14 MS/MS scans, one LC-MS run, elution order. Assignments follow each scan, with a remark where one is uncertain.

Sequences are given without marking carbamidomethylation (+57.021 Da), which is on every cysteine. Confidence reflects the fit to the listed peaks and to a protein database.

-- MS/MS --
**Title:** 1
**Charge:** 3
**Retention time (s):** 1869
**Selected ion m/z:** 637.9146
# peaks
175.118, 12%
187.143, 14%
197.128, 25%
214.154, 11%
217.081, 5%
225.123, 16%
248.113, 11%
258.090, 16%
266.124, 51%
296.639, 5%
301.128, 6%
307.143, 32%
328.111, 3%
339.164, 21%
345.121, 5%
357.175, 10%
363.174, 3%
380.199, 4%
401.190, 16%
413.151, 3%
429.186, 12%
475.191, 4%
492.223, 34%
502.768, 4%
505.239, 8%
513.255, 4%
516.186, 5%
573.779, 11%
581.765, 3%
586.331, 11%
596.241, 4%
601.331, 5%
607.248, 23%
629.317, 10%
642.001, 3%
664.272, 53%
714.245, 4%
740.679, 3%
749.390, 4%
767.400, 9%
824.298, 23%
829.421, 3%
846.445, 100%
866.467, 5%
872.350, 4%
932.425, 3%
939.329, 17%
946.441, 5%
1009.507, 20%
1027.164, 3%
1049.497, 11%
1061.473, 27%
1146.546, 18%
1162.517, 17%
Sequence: QLDPCSGNTDCGN(+0.98)GQCK - secure, 99%
Fragment matches: 214.154 (a2+) | 225.123 (b2-NH3+) | 307.143 (y2+) | 339.164 (b3-H2O+) | 345.121 (internal PCS) | 357.175 (b3+) | 475.191 (y4-NH3+) | 492.223 (y4+) | 516.186 (internal PCSGN) | 596.241 (b5-H2O+) | 607.248 (y5+) | 664.272 (y6+) | 824.298 (y7+) | 872.350 (b8+) | 939.329 (y8+)

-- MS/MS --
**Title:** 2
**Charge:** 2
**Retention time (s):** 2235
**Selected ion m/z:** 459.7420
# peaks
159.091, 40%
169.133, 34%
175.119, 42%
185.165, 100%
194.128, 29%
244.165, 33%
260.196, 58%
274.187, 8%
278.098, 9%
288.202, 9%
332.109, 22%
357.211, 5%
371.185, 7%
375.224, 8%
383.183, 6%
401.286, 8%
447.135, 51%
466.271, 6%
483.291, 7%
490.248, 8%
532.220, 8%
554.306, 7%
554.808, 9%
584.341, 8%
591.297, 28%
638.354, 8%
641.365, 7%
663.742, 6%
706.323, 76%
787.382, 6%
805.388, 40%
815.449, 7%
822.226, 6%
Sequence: IVDTDDLK - secure, 99%
Fragment matches: 185.165 (a2+) | 260.196 (y2+) | 332.109 (internal DTD) | 357.211 (y3-H2O+) | 375.224 (y3+) | 447.135 (internal DTDD) | 490.248 (y4+) | 591.297 (y5+) | 706.323 (y6+) | 787.382 (y7-H2O+) | 805.388 (y7+)

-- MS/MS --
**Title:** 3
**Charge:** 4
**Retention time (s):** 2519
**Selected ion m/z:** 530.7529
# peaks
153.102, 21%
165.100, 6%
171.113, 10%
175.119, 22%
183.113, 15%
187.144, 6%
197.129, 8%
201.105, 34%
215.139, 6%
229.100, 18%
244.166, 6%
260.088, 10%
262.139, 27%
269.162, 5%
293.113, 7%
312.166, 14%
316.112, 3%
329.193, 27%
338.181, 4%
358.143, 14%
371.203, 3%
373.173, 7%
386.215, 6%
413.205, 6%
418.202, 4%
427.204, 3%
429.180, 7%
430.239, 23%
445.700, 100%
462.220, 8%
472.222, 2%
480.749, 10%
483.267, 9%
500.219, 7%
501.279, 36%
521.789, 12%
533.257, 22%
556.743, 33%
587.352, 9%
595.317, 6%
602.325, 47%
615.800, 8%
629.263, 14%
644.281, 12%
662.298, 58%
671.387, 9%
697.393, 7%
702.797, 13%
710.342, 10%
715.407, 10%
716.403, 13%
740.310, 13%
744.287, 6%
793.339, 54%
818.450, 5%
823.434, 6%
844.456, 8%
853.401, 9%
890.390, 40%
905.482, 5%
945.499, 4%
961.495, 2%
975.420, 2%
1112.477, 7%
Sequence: HGKCEQISGDYELTATPGR picked at isotope +1 - secure, 99%
Fragment matches: 165.100 (y3++) | 175.119 (y1+) | 260.088 (internal SGD) | 312.166 (y3-NH3+) | 329.193 (y3+) | 373.173 (internal ISGD) | 418.202 (b7-H2O++) | 427.204 (b7++) | 430.239 (y4+) | 483.267 (y5-H2O+) | 501.279 (y5+) | 556.743 (b10++) | 602.325 (y6+) | 629.263 (b11-H2O++) | 697.393 (y7-H2O+) | 702.797 (b12++) | 715.407 (y7+) | 740.310 (b6+) | 844.456 (y8+) | 853.401 (b7+) | 890.390 (y16-NH3++) | 1112.477 (b10+)

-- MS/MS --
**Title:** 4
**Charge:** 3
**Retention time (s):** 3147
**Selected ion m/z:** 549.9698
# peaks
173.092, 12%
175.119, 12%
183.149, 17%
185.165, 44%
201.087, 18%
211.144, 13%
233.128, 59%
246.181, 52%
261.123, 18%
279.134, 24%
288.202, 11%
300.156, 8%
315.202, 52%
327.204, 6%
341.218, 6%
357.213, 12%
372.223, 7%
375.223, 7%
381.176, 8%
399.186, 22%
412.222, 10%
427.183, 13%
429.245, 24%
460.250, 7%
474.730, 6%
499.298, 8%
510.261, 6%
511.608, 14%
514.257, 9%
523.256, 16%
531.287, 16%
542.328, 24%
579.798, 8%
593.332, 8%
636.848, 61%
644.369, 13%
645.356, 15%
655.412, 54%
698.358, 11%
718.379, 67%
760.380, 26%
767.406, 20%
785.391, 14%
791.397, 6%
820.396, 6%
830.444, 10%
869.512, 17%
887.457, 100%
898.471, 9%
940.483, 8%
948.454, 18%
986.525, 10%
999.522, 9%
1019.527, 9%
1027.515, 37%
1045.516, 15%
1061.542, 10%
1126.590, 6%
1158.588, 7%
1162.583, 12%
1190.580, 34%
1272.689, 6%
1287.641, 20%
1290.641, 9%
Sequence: LPYSAVRNEQLEVK picked at isotope +2 - probable, 90%
Fragment matches: 183.149 (a2+) | 211.144 (b2+) | 246.181 (y2+) | 357.213 (y3-H2O+) | 375.223 (y3+) | 511.608 (y13+++) | 579.798 (b10++) | 593.332 (y10++) | 636.848 (y11++) | 718.379 (y12++) | 1158.588 (b10+) | 1272.689 (y11+)

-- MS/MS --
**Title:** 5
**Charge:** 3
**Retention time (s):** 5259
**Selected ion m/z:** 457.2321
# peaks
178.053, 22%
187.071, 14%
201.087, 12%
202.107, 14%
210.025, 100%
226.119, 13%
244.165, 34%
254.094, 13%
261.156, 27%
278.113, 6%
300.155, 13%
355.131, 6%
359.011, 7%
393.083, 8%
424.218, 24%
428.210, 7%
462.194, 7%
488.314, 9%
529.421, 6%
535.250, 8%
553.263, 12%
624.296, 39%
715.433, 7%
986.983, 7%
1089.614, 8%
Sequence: DALQFAVAEYNK picked at isotope +1 - secure, 99%
Fragment matches: 187.071 (b2+) | 261.156 (y2+) | 300.155 (b3+) | 424.218 (y3+) | 428.210 (b4+) | 535.250 (y4-H2O+) | 553.263 (y4+) | 624.296 (y5+)

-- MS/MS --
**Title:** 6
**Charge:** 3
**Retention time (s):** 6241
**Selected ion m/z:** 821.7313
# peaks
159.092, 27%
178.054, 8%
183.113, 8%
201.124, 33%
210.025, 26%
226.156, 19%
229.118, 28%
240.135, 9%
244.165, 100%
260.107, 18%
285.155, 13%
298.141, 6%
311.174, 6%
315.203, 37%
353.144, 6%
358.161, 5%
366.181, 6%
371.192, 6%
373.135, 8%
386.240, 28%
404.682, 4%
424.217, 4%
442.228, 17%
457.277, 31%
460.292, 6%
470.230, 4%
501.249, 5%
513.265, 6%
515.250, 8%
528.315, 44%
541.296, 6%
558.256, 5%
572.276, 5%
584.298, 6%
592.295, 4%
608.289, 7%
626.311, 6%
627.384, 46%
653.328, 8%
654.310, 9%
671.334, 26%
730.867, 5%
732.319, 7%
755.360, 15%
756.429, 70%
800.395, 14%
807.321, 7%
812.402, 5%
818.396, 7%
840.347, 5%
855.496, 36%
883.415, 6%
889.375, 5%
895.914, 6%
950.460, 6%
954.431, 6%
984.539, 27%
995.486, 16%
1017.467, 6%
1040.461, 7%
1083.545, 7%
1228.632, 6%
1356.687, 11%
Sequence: LSDAQGVFSEAENEEVEVAAAAPK picked at isotope +2 - secure, 98%
Fragment matches: 183.113 (b2-H2O+) | 201.124 (b2+) | 226.156 (y2-H2O+) | 229.118 (internal EV) | 240.135 (internal AAP) | 244.165 (y2+) | 285.155 (internal QGV) | 298.141 (b3-H2O+) | 311.174 (internal AAAP) | 315.203 (y3+) | 358.161 (internal EEV) | 371.192 (internal EVAA) | 373.135 (internal ENE) | 386.240 (y4+) | 457.277 (y5+) | 515.250 (b5+) | 528.315 (y6+) | 572.276 (b6+) | 627.384 (y7+) | 653.328 (b7-H2O+) | 654.310 (b7-NH3+) | 671.334 (b7+) | 756.429 (y8+) | 800.395 (b8-H2O+) | 818.396 (b8+) | 855.496 (y9+) | 895.914 (y17++) | 984.539 (y10+) | 1017.467 (b10-NH3+) | 1356.687 (y13+)

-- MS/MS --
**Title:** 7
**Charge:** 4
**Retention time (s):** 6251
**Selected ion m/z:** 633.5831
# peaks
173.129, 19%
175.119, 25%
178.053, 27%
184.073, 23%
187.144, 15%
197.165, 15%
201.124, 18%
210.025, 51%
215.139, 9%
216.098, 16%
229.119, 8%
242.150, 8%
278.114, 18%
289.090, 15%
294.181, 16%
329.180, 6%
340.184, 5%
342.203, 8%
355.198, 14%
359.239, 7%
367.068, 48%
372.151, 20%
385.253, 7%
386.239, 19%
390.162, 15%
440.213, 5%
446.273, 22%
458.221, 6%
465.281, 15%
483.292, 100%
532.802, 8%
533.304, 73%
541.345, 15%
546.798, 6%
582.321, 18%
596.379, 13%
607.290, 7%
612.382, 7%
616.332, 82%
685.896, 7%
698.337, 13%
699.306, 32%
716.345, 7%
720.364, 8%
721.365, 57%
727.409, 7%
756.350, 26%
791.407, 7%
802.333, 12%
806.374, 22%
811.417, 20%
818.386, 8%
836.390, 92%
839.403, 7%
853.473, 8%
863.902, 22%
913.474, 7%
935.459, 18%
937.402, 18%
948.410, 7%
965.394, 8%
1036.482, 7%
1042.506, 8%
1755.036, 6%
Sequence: ITESADVASQYAISLQEQLPPAAK picked at isotope +1 - uncertain, 45%; alternatively ITESADVASQYAISIQEQLPPAAK picked at isotope +1 - uncertain, 45%
I/L variants: identical fragment masses.
Fragment matches, taking the likeliest candidate: 187.144 (a2+) | 201.124 (y2-NH3+) | 215.139 (b2+) | 242.150 (y5++) | 386.239 (y4+) | 483.292 (y5+) | 582.321 (y11-H2O++) | 596.379 (y6+) | 698.337 (b7-H2O+) | 716.345 (b7+) | 853.473 (y8+)

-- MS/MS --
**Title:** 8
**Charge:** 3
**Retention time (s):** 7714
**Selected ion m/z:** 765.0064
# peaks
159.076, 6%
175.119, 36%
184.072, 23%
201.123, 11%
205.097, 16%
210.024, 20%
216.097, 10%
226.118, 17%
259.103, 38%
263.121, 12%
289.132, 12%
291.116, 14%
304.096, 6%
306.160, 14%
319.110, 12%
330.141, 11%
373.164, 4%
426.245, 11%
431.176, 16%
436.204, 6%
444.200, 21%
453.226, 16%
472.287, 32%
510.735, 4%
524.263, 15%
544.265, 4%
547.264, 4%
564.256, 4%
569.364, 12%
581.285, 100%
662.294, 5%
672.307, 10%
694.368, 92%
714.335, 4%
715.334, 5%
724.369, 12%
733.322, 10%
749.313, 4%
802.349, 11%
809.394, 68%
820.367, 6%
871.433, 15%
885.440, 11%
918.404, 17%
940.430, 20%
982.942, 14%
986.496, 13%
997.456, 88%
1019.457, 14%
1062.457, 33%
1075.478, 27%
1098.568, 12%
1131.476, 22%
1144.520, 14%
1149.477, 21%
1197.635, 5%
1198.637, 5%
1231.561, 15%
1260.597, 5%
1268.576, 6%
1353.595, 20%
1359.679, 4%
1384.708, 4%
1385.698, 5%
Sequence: (+43.01)-TGGAADRFGADSFGMDLGAFMR - probable, 90%
Fragment matches: 175.119 (y1+) | 184.072 (b2-H2O+) | 205.097 (internal FG) | 259.103 (b3+) | 289.132 (y2-NH3+) | 304.096 (internal GMD) | 306.160 (y2+) | 330.141 (b4+) | 436.204 (y3-NH3+) | 453.226 (y3+) | 524.263 (y4+) | 564.256 (y5-NH3+) | 581.285 (y5+) | 672.307 (b7+) | 694.368 (y6+) | 802.349 (b8-NH3+) | 809.394 (y7+) | 940.430 (y8+) | 997.456 (y9+) | 1062.457 (b11+) | 1131.476 (b12-H2O+) | 1144.520 (y10+) | 1149.477 (b12+) | 1231.561 (y11+) | 1353.595 (b14+)

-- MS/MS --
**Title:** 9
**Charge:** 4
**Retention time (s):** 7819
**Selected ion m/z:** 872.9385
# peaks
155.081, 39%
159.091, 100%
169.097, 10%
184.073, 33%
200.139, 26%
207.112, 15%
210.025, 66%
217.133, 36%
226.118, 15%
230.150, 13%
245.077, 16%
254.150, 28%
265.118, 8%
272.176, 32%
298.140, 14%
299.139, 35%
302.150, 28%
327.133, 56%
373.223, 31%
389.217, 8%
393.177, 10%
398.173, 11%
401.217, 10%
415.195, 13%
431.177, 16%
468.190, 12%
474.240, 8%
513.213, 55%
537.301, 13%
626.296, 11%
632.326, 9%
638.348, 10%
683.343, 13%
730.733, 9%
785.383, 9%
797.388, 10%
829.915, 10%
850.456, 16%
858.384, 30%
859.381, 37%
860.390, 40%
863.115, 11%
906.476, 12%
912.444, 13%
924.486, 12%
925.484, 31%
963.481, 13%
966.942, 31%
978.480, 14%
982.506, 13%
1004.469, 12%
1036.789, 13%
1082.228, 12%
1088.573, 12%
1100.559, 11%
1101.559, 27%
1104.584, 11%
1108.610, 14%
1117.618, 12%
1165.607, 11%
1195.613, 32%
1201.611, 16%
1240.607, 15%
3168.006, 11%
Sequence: FPGVYTQVAHYFDWIRTHTGWSTVTKYNL picked at isotope +1 - probable, 90%
Fragment matches: 159.091 (imm W) | 217.133 (a2+) | 302.150 (b3+) | 373.223 (a4+) | 401.217 (b4+) | 537.301 (y4+) | 638.348 (y5+) | 925.484 (y8+) | 963.481 (b9+) | 1100.559 (b10+) | 1101.559 (b10+ isotope)

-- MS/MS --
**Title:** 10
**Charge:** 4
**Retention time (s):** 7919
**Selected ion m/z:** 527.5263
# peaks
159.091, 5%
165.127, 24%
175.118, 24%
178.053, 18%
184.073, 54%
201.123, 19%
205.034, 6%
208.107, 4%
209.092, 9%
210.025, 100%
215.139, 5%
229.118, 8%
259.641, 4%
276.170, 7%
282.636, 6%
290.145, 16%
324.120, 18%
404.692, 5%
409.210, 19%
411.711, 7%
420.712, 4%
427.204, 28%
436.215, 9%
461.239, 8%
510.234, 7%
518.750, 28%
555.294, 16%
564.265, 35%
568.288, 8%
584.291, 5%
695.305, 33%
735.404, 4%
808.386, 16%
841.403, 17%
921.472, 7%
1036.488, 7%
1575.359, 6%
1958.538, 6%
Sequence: QPDLFKELVDLLMHHDR picked at isotope +1 - secure, 99%
Fragment matches: 175.118 (y1+) | 201.123 (internal DL-CO) | 208.107 (b2-H2O+) | 209.092 (b2-NH3+) | 229.118 (internal DL) | 276.170 (internal FK) | 282.636 (y4++) | 290.145 (y2+) | 324.120 (b3-NH3+) | 404.692 (y6++) | 420.712 (b7-H2O++) | 427.204 (y3+) | 436.215 (b4-H2O+) | 461.239 (y7++) | 510.234 (y8-NH3++) | 518.750 (y8++) | 564.265 (y4+) | 568.288 (y9++) | 695.305 (y5+) | 808.386 (y6+) | 841.403 (b7-NH3+) | 921.472 (y7+) | 1036.488 (y8+)

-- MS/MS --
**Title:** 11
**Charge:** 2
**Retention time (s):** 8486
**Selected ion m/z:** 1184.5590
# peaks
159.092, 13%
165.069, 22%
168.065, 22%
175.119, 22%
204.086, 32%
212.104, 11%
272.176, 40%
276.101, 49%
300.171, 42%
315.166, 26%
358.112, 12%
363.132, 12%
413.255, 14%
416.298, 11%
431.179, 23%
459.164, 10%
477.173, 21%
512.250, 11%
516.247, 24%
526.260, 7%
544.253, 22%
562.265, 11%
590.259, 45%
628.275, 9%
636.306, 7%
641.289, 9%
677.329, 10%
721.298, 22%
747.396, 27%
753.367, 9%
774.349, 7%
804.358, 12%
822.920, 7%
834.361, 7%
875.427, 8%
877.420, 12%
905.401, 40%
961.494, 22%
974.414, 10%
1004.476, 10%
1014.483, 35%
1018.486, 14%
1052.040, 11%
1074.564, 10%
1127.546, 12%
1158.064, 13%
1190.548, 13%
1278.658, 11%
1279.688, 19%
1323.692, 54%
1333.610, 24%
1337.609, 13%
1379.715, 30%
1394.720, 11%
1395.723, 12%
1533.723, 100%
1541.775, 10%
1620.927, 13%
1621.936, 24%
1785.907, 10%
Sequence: M(+15.99)QSNIMIPVFGDLTYEFSMK picked at isotope +1 - secure, 99%
Fragment matches: 212.104 (b2-CH4SO+) | 276.101 (b2+) | 315.166 (internal SNI) | 363.132 (b3+) | 459.164 (b4-H2O+) | 477.173 (b4+) | 512.250 (y4+) | 516.247 (internal PVFGD) | 526.260 (b5-CH4SO+) | 562.265 (a5+) | 590.259 (b5+) | 641.289 (y5+) | 721.298 (b6+) | 804.358 (y6+) | 905.401 (y7+) | 1018.486 (y8+) | 1190.548 (y10+) | 1337.609 (y11+) | 1533.723 (y13+)

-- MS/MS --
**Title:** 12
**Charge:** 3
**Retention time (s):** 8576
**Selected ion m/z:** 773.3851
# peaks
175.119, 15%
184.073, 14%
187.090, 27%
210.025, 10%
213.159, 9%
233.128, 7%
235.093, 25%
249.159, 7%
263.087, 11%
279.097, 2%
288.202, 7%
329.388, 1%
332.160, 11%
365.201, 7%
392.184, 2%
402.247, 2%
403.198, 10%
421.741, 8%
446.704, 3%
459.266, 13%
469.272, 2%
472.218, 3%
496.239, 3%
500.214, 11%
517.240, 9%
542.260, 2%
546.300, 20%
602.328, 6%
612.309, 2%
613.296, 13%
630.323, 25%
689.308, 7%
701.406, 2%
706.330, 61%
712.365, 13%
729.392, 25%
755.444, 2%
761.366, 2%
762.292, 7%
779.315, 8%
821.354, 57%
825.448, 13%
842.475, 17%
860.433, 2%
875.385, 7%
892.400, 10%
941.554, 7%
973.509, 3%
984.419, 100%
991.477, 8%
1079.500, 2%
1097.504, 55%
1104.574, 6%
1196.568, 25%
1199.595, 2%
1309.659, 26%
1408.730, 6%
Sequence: MMP(+15.99)YAANLVLVLYDCSGNLR picked at isotope +2 - uncertain, 40%; alternatively MM(+15.99)PYAANLVLVLYDCSGNLR picked at isotope +2 - outside chance, 35%; alternatively M(+15.99)MPYAANLVLVLYDCSGNLR picked at isotope +2 - outside chance, 15%
The fragments leave the site open.
Fragment matches, taking the likeliest candidate: 175.119 (y1+) | 213.159 (internal LV) | 235.093 (a2+) | 263.087 (b2+) | 279.097 (internal YD) | 288.202 (y2+) | 392.184 (internal LYD) | 402.247 (y3+) | 459.266 (y4+) | 546.300 (y5+) | 689.308 (y6-NH3+) | 706.330 (y6+) | 821.354 (y7+) | 984.419 (y8+) | 1079.500 (y9-H2O+) | 1097.504 (y9+) | 1196.568 (y10+) | 1309.659 (y11+) | 1408.730 (y12+)

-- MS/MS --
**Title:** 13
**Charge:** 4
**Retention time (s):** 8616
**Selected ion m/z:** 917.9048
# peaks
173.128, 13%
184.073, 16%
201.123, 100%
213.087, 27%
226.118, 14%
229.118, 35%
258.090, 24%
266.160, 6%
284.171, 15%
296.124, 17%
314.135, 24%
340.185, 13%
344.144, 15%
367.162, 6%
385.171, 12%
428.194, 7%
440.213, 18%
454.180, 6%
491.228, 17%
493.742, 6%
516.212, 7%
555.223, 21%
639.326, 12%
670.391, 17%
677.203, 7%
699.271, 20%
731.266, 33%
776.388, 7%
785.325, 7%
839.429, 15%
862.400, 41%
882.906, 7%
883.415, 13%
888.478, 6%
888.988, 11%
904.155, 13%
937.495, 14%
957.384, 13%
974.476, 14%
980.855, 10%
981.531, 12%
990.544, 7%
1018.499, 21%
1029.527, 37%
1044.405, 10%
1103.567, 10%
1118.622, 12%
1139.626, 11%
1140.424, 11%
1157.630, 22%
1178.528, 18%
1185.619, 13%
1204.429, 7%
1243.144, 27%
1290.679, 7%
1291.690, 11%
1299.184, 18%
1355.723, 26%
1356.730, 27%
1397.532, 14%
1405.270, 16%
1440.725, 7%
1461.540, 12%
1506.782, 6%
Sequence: MPQASFQEMAGMVDKIVATVAPCCSGDMVTCM(+15.99)K picked at isotope +2 - probable, 90%
Fragment matches: 428.194 (b4+) | 454.180 (y3+) | 491.228 (y4-CH4SO+) | 555.223 (y4+) | 699.271 (y12-CH4SO++) | 731.266 (y12++) | 785.325 (y6+) | 882.906 (b16++) | 883.415 (b16++ isotope) | 957.384 (y8+) | 1018.499 (b19++) | 1044.405 (y9+) | 1204.429 (y10+) | 1397.532 (y12-CH4SO+) | 1461.540 (y12+)

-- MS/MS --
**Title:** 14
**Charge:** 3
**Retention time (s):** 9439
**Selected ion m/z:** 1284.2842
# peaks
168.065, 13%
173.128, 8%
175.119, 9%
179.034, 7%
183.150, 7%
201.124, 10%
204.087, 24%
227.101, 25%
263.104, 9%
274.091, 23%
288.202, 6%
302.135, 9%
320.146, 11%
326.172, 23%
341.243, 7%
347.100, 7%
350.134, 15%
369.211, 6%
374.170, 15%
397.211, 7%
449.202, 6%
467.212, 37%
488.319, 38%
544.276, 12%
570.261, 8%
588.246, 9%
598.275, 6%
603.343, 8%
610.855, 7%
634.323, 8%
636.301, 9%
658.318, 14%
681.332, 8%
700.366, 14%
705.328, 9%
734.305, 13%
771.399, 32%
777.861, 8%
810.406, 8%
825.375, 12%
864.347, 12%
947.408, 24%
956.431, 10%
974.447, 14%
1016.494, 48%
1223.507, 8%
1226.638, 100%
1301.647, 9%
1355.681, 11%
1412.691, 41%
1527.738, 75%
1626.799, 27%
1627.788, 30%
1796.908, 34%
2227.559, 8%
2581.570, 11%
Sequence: YVYTATSGMPDFPEFM(+15.99)TVGLVN(+0.98)GEPISYYDSIIR picked at isotope +1 - probable, 90%
Fragment matches: 173.128 (internal TV-CO) | 175.119 (y1+) | 201.124 (internal TV) | 227.101 (internal PE) | 263.104 (internal DF) | 288.202 (y2+) | 374.170 (internal FPE) | 397.211 (internal GEPI) | 488.319 (y4+) | 603.343 (y5+) | 681.332 (b6-H2O+) | 825.375 (b8-H2O+) | 1016.494 (y8+) | 1226.638 (y10+) | 1355.681 (y11+) | 1412.691 (y12+) | 1527.738 (y13+) | 1626.799 (y14+) | 1796.908 (y16+)

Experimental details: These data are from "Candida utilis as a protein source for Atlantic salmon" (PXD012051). Taxon: Salmo salar. Experimental condition: material: blood plasma. Proteins were digested with trypsin. Acquisition instrument: Q Exactive.